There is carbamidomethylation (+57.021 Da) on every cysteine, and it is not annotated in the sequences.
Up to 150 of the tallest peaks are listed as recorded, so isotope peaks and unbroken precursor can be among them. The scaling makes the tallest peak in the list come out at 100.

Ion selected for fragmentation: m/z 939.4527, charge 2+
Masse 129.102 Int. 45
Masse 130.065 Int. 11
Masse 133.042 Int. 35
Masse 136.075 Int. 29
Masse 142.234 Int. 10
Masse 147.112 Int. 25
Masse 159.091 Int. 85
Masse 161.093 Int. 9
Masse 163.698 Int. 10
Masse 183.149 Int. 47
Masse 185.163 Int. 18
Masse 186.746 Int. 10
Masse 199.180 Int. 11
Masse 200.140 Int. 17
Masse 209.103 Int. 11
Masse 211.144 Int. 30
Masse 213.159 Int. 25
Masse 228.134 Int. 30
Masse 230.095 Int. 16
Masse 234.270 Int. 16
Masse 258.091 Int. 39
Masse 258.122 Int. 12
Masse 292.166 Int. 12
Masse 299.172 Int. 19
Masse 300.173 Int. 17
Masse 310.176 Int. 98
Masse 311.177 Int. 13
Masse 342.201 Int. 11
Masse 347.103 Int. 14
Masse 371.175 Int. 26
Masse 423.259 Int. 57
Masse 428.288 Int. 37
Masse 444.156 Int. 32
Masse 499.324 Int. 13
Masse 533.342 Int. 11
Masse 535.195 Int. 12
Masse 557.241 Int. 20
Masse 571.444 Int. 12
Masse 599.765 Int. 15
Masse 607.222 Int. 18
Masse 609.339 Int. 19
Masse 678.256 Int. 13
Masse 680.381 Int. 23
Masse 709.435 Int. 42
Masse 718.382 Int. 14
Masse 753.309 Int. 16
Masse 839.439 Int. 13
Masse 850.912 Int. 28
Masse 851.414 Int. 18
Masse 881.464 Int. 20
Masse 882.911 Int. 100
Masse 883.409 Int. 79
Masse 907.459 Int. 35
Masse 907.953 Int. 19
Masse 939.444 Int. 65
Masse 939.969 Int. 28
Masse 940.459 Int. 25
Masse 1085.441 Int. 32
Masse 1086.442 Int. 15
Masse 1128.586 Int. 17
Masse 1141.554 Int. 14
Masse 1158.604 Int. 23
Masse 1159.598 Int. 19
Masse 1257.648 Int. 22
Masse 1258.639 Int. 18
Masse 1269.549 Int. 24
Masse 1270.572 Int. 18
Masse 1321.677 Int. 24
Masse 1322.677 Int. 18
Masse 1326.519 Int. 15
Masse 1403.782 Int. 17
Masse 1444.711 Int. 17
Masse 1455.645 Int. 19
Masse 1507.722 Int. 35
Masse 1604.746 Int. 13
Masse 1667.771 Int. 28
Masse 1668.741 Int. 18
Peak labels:
- 129.10: y1-H2O
- 133.04: C(cam) immonium
- 136.08: Y immonium
- 147.11: y1
- 159.09: W immonium
- 183.15: a2
- 211.14: b2
- 230.10: int PC-CO
- 258.09: int PC
- 258.12: int AW
- 292.17: y2-H2O
- 300.17: int WL
- 310.18: y2
- 311.18: y2 M+1
- 347.10: int CGE
- 371.18: b3
- 423.26: y3
- 444.16: int PCGE
- 557.24: b5
- 607.22: int PCGEY
- 609.34: y4
- 678.26: int PCGEYA
- 680.38: y5
- 850.91: y14-CH4SO²⁺
- 851.41: y14-CH4SO²⁺ M+1
- 882.91: y14²⁺
- 883.41: y14²⁺ M+1
- 907.46: prec-CH4SO²⁺
- 907.95: prec-CH4SO²⁺ M+1
- 939.44: prec²⁺
- 1085.44: b9
- 1086.44: b9 M+1
- 1158.60: y9
- 1159.60: y9 M+1
- 1269.55: b11
- 1270.57: b11 M+1
- 1321.68: y10
- 1322.68: y10 M+1
- 1455.65: b12
- 1507.72: y12
- 1667.77: y13
Ranked matches:
  LPCGEYAM(ox)FIAWLYK | confident
Precursor mass error: +0.9 ppm
Backbone bonds with an ion: 11 of 14
Protein: Condensin-2 complex subunit D3 (NCAPD3, P42695)
Protein positions: 385-399
Residues the ladder does not order: G4-E5, A7-F9

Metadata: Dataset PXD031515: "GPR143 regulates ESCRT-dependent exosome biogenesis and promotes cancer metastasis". The sample derives from Homo sapiens. MS/MS acquired on Q Exactive.